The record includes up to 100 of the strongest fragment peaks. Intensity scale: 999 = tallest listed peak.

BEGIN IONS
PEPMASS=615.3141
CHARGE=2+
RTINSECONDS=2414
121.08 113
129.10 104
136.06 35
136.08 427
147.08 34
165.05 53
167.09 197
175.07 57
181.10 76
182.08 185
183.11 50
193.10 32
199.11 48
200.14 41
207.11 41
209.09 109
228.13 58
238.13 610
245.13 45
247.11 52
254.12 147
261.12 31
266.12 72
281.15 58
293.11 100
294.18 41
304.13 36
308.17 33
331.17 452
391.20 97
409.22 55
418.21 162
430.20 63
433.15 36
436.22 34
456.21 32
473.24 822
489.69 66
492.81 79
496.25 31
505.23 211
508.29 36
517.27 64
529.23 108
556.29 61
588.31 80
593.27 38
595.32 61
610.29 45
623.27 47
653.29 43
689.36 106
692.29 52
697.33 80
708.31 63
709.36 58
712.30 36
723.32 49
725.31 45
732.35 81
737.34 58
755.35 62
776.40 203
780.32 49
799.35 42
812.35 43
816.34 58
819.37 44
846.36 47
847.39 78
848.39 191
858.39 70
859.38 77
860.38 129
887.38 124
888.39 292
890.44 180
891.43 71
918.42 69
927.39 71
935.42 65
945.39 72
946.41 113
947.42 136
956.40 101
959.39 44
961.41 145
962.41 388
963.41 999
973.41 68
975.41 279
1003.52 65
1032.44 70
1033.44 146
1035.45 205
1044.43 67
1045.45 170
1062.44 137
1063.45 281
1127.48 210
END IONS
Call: EPLNSTAVHVY, probable
PTMs: none
Precursor error: +3.9 ppm
Intensity explained: 14%
Cleavages seen: 9 of 10
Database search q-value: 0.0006
Taxon: Homo sapiens
Measured neutral mass: 1228.614 Da
Order taken from the database: E1-P2
Fragment assignments: 136.08: immonium Y, 182.08: y(1), 199.11: a(2), 209.09: b(2)-H2O, 281.15: y(2), 418.21: y(3), 436.22: b(4)-H2O, 517.27: y(4), 588.31: y(5), 689.36: y(6), 776.40: y(7), 890.44: y(8), 1003.52: y(9)

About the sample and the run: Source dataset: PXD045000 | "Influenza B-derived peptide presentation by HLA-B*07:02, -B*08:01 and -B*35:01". Sample species: Homo sapiens. Sample conditions: strain: C1R.B*35:01; material: B-lymphoblastoid cells; genotype: transfected with HLA-B*35:01; treatment: uninfected; extract: HLA class I peptides immunopurified with W6/32 antibody; fraction: pool 5. The peptides under study were measured in the absence of a protease digestion step. Instrument of acquisition: Q Exactive.